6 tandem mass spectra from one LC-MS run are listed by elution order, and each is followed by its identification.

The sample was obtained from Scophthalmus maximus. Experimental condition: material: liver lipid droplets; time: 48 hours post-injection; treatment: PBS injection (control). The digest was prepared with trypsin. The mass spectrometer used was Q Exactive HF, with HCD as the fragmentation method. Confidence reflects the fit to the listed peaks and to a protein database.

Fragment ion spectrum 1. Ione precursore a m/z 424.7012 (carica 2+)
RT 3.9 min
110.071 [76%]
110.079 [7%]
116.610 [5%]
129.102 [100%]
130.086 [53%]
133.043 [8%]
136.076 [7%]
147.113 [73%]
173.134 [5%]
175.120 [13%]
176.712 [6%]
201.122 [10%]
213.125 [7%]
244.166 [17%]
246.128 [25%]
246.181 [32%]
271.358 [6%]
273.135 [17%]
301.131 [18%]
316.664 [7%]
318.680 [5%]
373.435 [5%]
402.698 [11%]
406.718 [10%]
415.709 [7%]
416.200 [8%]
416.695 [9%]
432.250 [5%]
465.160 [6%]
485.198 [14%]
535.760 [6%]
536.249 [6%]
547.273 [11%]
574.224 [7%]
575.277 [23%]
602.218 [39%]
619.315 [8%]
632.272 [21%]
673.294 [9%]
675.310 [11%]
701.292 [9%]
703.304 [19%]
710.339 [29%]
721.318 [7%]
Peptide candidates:
1. HYDGEVK as its M+1 isotope, probability 98%
Formula: C37H54N10O13
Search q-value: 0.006
Interpreted peaks:
immonium H: 110.071
y1-H2O: 129.102
y1-NH3: 130.086
immonium Y: 136.076
y1: 147.113
y2: 246.181
a2: 273.135
b2: 301.131
y4: 432.250
internal YDGE: 465.160
y5: 547.273
a5: 574.224
b5: 602.218
a6: 673.294
b6: 701.292
y6: 710.339

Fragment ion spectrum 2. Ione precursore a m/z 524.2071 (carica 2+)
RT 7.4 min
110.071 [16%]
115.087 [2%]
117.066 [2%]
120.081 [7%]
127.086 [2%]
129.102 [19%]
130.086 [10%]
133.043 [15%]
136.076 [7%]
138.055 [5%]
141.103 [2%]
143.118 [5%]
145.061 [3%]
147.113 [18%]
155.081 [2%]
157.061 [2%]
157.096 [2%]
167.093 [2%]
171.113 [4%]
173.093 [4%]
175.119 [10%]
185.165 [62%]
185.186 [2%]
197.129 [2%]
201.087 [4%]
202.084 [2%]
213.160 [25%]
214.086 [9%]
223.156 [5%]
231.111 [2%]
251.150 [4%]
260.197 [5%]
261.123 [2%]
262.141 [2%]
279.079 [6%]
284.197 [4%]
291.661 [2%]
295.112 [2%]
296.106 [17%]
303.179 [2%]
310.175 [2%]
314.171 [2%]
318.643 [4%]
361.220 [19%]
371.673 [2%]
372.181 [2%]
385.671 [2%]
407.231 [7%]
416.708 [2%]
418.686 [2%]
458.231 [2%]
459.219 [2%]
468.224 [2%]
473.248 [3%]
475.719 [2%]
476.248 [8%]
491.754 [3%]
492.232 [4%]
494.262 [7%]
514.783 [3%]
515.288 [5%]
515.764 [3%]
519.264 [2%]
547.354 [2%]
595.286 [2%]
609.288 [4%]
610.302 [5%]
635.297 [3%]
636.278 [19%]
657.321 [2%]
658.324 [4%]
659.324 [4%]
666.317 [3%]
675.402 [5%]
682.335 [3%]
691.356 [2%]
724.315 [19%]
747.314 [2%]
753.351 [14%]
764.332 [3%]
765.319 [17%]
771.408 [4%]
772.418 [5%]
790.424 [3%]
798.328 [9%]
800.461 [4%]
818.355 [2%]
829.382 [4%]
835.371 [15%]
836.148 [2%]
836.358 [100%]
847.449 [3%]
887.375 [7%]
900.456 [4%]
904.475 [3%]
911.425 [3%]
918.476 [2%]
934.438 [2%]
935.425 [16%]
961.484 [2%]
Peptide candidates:
1. C(cam)YDDSPYK, probability 99%
Formula: C45H62N10O17S
Precursor error: -1.8 ppm
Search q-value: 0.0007
Interpreted peaks:
y1-H2O: 129.102
y1-NH3: 130.086
a1: 133.043
immonium Y: 136.076
y1: 147.113
a2: 296.106
y2: 310.175
y3: 407.231
y4-H2O: 476.248
y4: 494.262
y5: 609.288
y6: 724.315
y7: 887.375

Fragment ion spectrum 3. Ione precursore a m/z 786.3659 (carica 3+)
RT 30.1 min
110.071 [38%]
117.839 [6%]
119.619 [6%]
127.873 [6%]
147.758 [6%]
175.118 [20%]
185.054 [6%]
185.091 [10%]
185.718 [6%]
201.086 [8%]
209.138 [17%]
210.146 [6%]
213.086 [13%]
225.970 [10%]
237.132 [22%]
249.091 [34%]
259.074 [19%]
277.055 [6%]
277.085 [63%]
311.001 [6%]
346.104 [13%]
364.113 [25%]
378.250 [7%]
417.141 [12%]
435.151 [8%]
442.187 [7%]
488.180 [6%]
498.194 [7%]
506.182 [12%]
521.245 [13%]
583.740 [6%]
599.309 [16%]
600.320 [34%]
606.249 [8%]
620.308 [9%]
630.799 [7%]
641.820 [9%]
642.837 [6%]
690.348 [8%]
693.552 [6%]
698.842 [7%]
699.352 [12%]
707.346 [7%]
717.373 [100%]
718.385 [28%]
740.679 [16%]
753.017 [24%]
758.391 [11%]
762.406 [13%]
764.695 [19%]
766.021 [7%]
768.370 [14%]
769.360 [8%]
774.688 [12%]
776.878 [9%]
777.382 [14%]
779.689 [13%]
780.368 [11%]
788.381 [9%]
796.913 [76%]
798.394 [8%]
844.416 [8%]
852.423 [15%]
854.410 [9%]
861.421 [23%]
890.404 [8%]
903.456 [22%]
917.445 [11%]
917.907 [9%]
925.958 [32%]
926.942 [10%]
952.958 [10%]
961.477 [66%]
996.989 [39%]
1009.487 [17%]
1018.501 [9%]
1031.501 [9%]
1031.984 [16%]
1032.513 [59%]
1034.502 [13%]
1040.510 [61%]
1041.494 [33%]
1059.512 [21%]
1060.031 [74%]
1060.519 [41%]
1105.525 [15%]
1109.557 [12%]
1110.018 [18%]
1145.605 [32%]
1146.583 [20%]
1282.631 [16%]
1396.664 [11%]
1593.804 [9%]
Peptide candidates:
1. M(ox)ESAAEEPVNHIESVPVSC(cam)VR as its M+1 isotope, probability 99%
Formula: C97H158N28O36S2
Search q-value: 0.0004
Interpreted peaks:
immonium H: 110.071
y1: 175.118
internal AE: 201.086
b2-CH4SO: 213.086
a2: 249.091
b2-H2O: 259.074
b2: 277.085
b3-H2O: 346.104
b3: 364.113
b4-H2O: 417.141
b4: 435.151
b5-CH4SO: 442.187
b5-H2O: 488.180
b5: 506.182
y4: 521.245
b11++: 606.249
y5: 620.308
y11++: 641.820
y12-NH3++: 690.348
y12++: 698.842
y6-H2O: 699.352
y6: 717.373
parent-CH4SO+++: 764.695
parent-NH3+++: 780.368
y14-NH3++: 788.381
y14++: 796.913
y15-H2O++: 852.423
y15++: 861.421
y8: 903.456
y16-NH3++: 917.445
y16++: 925.958
y17-NH3++: 952.958
y17++: 961.477
y18++: 996.989
y19-H2O++: 1031.501
y19-NH3++: 1031.984
y9: 1032.513
y19++: 1040.510
y10: 1145.605
y11: 1282.631
y12: 1396.664

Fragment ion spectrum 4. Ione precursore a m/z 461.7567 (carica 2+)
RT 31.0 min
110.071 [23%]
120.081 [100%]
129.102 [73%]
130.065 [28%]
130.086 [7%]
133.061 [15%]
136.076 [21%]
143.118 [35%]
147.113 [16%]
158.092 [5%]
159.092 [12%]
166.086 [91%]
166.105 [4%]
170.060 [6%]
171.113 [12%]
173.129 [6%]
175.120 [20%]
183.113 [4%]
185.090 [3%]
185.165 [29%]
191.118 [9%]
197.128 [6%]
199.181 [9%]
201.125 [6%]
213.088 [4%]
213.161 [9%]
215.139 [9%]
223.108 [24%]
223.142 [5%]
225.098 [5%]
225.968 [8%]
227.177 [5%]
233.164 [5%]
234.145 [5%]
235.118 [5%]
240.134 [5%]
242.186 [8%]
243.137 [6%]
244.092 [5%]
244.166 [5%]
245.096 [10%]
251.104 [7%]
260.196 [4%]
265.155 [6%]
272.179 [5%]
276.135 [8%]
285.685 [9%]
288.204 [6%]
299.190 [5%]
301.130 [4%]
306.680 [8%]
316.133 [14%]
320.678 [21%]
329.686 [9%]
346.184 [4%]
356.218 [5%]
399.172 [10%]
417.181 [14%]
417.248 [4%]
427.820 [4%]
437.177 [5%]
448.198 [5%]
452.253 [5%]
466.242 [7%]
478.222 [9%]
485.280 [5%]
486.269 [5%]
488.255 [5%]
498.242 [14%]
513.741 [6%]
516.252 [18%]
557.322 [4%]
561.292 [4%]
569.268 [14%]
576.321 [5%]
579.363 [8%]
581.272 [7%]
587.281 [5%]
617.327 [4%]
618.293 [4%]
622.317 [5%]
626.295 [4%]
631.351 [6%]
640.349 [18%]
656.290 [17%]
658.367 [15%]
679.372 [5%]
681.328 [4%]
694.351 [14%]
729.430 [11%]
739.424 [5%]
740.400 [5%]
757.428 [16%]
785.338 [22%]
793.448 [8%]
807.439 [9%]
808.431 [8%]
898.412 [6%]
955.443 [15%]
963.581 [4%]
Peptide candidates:
1. KIPM(ox)ATVF, probability 95%
Formula: C43H71N9O11S
Precursor error: -0.6 ppm
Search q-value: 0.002
Interpreted peaks:
immonium F: 120.081
y1: 166.086
b2: 242.186
y2: 265.155
internal PM(ox)A: 316.133
b6-H2O++: 320.678
b6++: 329.686
internal PM(ox)AT: 417.181
internal PM(ox)ATV: 516.252
y6-CH4SO: 617.327
b6-H2O: 640.349
b6: 658.367
y6: 681.328
a7: 729.430
b7-H2O: 739.424
b7-NH3: 740.400
b7: 757.428

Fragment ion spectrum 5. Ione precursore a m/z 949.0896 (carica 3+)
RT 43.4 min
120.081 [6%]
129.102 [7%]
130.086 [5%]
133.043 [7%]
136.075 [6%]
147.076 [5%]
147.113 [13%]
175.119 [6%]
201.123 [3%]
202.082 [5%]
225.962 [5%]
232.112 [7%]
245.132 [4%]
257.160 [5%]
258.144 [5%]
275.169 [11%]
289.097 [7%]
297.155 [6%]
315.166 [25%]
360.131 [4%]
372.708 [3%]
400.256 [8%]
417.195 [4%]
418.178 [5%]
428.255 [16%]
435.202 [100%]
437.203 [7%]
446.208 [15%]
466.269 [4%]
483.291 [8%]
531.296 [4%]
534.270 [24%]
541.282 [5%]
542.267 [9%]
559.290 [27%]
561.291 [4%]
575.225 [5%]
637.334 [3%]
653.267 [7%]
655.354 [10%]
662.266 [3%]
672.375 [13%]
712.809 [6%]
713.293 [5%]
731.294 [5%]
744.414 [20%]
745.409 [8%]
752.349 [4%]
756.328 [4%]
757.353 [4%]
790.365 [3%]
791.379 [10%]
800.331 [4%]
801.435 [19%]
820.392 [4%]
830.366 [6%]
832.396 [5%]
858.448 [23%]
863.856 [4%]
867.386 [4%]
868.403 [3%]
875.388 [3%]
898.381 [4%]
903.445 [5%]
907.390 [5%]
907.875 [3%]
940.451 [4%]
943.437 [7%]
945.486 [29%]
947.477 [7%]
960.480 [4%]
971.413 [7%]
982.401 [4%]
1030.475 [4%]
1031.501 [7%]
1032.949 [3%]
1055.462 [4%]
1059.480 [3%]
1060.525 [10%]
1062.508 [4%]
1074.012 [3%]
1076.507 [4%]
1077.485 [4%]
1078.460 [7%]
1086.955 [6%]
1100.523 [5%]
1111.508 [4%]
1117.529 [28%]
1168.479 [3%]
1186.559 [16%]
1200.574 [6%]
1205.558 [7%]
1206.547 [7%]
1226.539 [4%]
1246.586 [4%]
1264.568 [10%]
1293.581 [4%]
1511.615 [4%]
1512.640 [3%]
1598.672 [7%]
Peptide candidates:
1. ISNLMIC(cam)AGASGASSC(cam)M(ox)GDSGGPLVC(cam)QK as its M+1 isotope, probability 99%
Formula: C112H190N34O42S5
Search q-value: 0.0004
Interpreted peaks:
y1-H2O: 129.102
y1-NH3: 130.086
immonium C(cam): 133.043
y1: 147.113
b2: 201.123
internal SN: 202.082
internal LM: 245.132
y2-H2O: 257.160
y2-NH3: 258.144
y2: 275.169
internal C(cam)Q: 289.097
b3-H2O: 297.155
b3: 315.166
internal C(cam)AGA: 360.131
y6++: 372.708
a4: 400.256
y3-H2O: 417.195
y3-NH3: 418.178
b4: 428.255
y3: 435.202
internal SNLM: 446.208
a5: 531.296
y4: 534.270
b5-H2O: 541.282
b5-NH3: 542.267
b5: 559.290
b6-NH3: 655.354
b6: 672.375
y13++: 712.809
y6: 744.414
y14++: 756.328
y7: 801.435
b7: 832.396
y8: 858.448
y17++: 863.856
y18-H2O++: 898.381
b8: 903.445
y18++: 907.390
b9-NH3: 943.437
y9: 945.486
b9: 960.480
y20++: 971.413
b10: 1031.501
y10: 1060.525
y22++: 1086.955
b11-H2O: 1100.523
y11: 1117.529
y12-CH4SO: 1200.574
b13: 1246.586
y12: 1264.568
y14: 1511.615
y15: 1598.672

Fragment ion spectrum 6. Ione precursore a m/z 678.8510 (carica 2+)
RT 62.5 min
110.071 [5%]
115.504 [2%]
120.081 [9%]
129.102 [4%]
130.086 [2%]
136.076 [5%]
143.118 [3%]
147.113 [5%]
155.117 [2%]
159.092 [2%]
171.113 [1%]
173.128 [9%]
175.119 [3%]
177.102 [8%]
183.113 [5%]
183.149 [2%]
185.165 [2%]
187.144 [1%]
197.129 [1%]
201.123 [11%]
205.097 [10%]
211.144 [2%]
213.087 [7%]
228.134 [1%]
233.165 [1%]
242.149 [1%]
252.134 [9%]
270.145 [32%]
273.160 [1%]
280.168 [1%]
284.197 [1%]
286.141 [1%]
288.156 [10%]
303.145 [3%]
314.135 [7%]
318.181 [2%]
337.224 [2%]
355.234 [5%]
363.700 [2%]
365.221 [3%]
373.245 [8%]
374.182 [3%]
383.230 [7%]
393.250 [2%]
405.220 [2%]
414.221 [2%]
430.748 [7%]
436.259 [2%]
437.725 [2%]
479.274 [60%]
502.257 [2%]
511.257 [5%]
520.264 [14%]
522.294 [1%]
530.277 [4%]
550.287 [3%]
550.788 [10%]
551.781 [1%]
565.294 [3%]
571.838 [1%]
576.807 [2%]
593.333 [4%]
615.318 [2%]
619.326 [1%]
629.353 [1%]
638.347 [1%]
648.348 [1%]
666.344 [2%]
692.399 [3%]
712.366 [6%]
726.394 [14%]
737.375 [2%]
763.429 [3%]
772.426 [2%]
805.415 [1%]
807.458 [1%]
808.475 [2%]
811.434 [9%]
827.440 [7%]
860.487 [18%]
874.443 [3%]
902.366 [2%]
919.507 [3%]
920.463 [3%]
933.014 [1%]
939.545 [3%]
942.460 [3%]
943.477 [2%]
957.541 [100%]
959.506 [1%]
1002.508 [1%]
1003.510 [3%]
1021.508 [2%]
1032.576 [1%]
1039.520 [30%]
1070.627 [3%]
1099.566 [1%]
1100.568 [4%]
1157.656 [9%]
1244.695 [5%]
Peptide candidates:
1. GFIPDTPVGVAHF, probability 99%
Formula: C65H93N15O17
Precursor error: +0.0 ppm
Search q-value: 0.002
Interpreted peaks:
immonium H: 110.071
immonium F: 120.081
a2: 177.102
b2: 205.097
internal GVA: 228.134
y2: 303.145
internal PDT: 314.135
b3: 318.181
y7++: 363.700
y3: 374.182
y8-H2O++: 405.220
y8++: 414.221
y10-H2O++: 511.257
y10++: 520.264
y5: 530.277
y11++: 576.807
y7: 726.394
y9: 942.460
y10-H2O: 1021.508
y10: 1039.520